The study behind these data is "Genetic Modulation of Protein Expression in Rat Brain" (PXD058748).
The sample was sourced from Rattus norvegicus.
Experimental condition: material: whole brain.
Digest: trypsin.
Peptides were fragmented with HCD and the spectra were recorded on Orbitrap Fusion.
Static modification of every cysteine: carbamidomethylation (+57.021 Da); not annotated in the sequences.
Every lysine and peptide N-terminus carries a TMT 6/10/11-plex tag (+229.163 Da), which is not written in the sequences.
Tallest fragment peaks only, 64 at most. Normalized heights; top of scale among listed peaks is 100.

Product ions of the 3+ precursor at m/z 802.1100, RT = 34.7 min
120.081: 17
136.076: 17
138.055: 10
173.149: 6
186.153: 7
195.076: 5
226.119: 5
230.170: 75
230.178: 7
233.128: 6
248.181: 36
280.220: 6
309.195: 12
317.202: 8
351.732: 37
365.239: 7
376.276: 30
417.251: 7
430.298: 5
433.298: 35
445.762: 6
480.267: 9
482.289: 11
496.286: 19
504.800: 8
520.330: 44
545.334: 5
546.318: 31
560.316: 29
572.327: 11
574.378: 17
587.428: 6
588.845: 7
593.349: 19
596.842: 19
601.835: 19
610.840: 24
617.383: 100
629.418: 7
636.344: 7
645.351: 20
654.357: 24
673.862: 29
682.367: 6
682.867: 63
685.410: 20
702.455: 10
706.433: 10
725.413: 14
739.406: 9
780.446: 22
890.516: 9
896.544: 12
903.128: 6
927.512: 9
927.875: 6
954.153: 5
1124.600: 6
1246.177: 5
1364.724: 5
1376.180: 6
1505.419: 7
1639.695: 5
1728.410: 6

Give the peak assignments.
120.08 -> immonium F, 136.08 -> immonium Y, 230.17 -> intact tag, 309.20 -> y4²⁺, 351.73 -> b2²⁺, 376.28 -> y1, 417.25 -> b3²⁺, 433.30 -> y2, 445.76 -> b4²⁺, 496.29 -> b5²⁺, 520.33 -> y3, 560.32 -> b6²⁺, 587.43 -> b1, 601.84 -> b7-H2O²⁺, 610.84 -> b7²⁺, 617.38 -> y4, 645.35 -> b8-H2O²⁺, 654.36 -> b8²⁺, 673.86 -> b9-H2O²⁺, 682.87 -> b9²⁺, 702.46 -> b2, 739.41 -> b10²⁺, 780.45 -> y5, 890.52 -> b4, 927.51 -> y6, 1364.72 -> b9

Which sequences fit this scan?
KDMGTQTSGLFYPSGK (confident, 99%)

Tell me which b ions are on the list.
b1, b2, b3, b4, b5, b6, b7, b8, b9 and b10.